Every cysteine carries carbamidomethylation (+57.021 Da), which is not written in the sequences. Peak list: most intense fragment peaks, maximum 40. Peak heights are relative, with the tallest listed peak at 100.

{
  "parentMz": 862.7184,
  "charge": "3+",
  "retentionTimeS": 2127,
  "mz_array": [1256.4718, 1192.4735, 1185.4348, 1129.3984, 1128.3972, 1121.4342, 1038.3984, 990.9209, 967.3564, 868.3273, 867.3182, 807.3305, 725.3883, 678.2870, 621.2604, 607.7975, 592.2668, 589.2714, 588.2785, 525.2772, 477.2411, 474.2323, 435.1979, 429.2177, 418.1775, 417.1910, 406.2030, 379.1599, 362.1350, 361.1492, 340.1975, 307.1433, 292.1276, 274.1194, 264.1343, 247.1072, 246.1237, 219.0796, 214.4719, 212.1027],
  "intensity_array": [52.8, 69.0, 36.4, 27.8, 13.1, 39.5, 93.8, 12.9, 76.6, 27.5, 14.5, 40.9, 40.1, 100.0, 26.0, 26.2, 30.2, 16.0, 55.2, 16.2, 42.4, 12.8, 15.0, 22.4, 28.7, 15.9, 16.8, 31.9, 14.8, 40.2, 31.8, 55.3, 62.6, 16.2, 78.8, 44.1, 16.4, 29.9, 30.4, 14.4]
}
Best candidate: QYSINPNKANTVAM(ox)ACEGGEQCK
Conf.: 99%
Not ruled out: -
Precursor error: +1.0 ppm | Share of listed intensity explained: 77% | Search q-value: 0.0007 | Protein match: NTR domain-containing protein (DPMN_186243, A0A9D4I807) | Position in protein: 91-113 | Species: Dreissena polymorpha | Stretches of unproven order: Q1-Y2, I4-N5, P6-V12, G19-E20, C22-K23
Fragment assignments: internal-NP 212.1027; internal-AM(ox) 219.0796; a2 264.1343; b2-H2O 274.1194; b2 292.1276; y2 307.1433; internal-PNK 340.1975; b3-H2O 361.1492; b3-NH3 362.1350; b3 379.1599; y3-H2O 417.1910; y3-NH3 418.1775; y3 435.1979; b4-H2O 474.2323; internal-PNKAN 525.2772; b5-H2O 588.2785; b5-NH3 589.2714; b11-NH3²⁺ 607.7975; y5 621.2604; y6 678.2870; y7 807.3305; y8 967.3564; y18²⁺ 990.9209; y9 1038.3984; y10-CH4SO 1121.4342; y10 1185.4348; y11-CH4SO 1192.4735; y11 1256.4718

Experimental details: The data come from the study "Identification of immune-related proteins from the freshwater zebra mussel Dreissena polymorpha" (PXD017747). The sample comes from Dreissena polymorpha. The peptides result from digestion with trypsin. MS instrument: Q Exactive HF.